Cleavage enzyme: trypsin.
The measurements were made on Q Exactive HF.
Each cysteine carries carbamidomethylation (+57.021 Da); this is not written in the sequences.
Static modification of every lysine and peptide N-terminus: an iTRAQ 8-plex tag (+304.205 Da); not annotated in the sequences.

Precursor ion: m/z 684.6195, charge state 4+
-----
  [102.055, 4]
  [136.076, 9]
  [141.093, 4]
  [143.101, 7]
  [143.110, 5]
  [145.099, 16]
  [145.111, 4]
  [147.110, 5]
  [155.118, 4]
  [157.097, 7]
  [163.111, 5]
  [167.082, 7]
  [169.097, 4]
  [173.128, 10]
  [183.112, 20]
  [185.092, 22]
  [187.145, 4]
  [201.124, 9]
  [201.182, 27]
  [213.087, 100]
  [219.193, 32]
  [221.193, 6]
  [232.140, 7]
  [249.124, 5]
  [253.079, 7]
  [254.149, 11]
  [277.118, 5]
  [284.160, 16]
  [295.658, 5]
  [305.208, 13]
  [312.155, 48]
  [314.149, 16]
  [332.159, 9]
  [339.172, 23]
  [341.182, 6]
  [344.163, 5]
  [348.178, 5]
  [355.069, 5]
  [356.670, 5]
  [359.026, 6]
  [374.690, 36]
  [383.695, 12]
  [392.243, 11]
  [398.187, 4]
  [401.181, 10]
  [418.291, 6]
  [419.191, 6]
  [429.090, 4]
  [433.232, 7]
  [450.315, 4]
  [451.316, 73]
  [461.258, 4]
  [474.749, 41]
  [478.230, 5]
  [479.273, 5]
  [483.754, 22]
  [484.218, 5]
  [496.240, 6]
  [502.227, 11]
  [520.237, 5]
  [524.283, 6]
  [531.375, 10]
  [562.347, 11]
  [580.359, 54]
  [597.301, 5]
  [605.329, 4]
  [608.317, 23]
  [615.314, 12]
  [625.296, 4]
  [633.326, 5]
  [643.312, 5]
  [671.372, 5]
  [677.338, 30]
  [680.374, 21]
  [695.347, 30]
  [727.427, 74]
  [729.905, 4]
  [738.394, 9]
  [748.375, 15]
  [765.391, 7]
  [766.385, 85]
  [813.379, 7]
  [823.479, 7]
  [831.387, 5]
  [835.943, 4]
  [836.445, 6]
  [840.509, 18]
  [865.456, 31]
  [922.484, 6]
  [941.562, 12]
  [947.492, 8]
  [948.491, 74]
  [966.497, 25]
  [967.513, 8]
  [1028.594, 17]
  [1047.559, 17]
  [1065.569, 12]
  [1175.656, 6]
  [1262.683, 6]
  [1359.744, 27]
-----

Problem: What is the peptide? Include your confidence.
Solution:
#1 SSESAVTVPDVPSFSTLFEK [99%]

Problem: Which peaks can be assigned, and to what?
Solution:
imm E: 102.055
int(PS-CO): 157.097
int(PS-H2O): 167.082
int(VT-CO): 173.128
int(VT-H2O): 183.112
int(PS): 185.092
int(VT): 201.124
int(PD): 213.087
int(FE-CO): 249.124
int(FE): 277.118
int(VPS): 284.160
int(VPD): 312.155
int(PSF-H2O): 314.149
int(PSF): 332.159
b1: 392.243
int(PSFS): 419.191
y1: 451.316
b2-H2O: 461.258
b2: 479.273
int(PDVPS): 496.240
int(PSFST): 520.237
y2-H2O: 562.347
y2: 580.359
b3: 608.317
int(PSFSTL): 633.326
y9-H2O^2+: 671.372
b4-H2O: 677.338
y9^2+: 680.374
b4: 695.347
y3: 727.427
y10^2+: 729.905
a5: 738.394
b5-H2O: 748.375
b5: 766.385
y4-NH3: 823.479
y12^2+: 835.943
y12^2+ 13C: 836.445
y4: 840.509
b6: 865.456
y5: 941.562
b7-H2O: 948.491
b7: 966.497
y6: 1028.594
b8-H2O: 1047.559
b8: 1065.569
y7: 1175.656
y8: 1262.683
y9: 1359.744

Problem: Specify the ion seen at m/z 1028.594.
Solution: m/z 1028.594 corresponds to y6, i.e. the last 6 residues (STLFEK), charge 1+.

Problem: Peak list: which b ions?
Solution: b1, b2, b3, b4, b5, b6, b7 and b8.

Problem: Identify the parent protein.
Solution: Hemocyanin (A0A088MK65), residues 540 to 559.